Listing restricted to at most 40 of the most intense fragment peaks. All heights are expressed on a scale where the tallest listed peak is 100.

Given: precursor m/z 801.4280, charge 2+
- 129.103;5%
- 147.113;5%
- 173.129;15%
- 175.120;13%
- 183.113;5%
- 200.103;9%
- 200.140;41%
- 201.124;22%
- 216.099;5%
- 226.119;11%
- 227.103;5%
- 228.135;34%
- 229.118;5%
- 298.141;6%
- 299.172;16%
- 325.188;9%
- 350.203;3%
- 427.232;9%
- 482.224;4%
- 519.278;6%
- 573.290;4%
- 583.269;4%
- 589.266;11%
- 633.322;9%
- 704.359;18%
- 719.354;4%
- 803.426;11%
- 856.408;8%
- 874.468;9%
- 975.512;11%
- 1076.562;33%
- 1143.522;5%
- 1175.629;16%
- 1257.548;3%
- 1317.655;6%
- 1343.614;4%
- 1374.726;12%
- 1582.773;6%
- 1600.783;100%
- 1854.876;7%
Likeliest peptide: NIAQVTTAVANGDLSK [confident, 99%]
Mods: none; Elemental formula: C67H116N20O25; Mass error: -0.4 ppm; Explained intensity: 57%; Source protein: histidine kinase (barA1, A0ABY3YRU7); Species: Streptomyces rimosus; Measured neutral mass: 1600.841 Da; Residues the ladder does not order: N1-I2, G12-S15
Fragment assignments:
y1: 147.113
y5: 519.278
y6: 633.322
y7: 704.359
y8: 803.426
y9: 874.468
y10: 975.512
y11: 1076.562
y12: 1175.629
y14: 1374.726
b2: 228.135
b3: 299.172
b4: 427.232
y1-H2O: 129.103
a2: 200.140
internal VT-CO: 173.129
internal VT-H2O: 183.113
internal AQ: 200.103
internal VT: 201.124
internal DL: 229.118

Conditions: The sample is from Streptomyces rimosus subsp. rimosus. Sample conditions: material: cells. Enzyme used for proteolysis: trypsin. The instrument used was Q Exactive HF. These are deconvoluted peaks, so an ion of higher charge, the precursor included, can appear at its 1+ m/z.